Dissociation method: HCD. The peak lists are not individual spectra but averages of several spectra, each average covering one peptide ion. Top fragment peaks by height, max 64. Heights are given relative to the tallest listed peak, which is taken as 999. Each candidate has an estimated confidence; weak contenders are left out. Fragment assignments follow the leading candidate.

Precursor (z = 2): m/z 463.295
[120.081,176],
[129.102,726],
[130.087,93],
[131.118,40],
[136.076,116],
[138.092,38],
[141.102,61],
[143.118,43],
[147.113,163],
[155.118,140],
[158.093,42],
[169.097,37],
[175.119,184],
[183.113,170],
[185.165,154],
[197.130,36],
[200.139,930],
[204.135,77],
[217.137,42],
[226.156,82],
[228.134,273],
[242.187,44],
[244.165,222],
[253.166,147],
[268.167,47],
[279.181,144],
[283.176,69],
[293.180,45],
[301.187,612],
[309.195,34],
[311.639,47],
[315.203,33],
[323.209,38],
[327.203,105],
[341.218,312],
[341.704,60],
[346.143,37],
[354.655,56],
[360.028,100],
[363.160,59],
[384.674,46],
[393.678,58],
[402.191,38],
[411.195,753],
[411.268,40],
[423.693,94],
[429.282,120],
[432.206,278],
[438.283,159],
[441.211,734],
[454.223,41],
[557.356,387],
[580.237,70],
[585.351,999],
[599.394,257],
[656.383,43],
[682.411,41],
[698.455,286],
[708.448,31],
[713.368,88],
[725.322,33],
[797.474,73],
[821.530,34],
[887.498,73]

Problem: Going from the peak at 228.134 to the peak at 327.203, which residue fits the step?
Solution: Peak-to-peak difference 99.069; matches valine (V), residue mass 99.068.

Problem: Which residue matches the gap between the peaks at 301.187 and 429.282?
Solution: The two peaks differ by 128.095; this matches lysine (K), residue mass 128.095.

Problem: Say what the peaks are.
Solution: [(129.102, "y_1-H2O"), (130.087, "y_1-NH3"), (147.113, "y_1"), (200.139, "a_2"), (204.135, "y_2"), (228.134, "b_2"), (283.176, "y_3-H2O"), (301.187, "y_3"), (309.195, "b_3-H2O"), (327.203, "b_3"), (341.218, "y_7-NH3++"), (411.268, "y_4-H2O"), (429.282, "y_4"), (698.455, "y_7")]

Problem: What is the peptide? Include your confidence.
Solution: NLVGIKPGK
Confidence: 99%

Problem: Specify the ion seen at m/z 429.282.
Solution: m/z 429.282: y_4, the last 4 residues (KPGK), charge 1+.

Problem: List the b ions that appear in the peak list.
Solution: b2 and b3.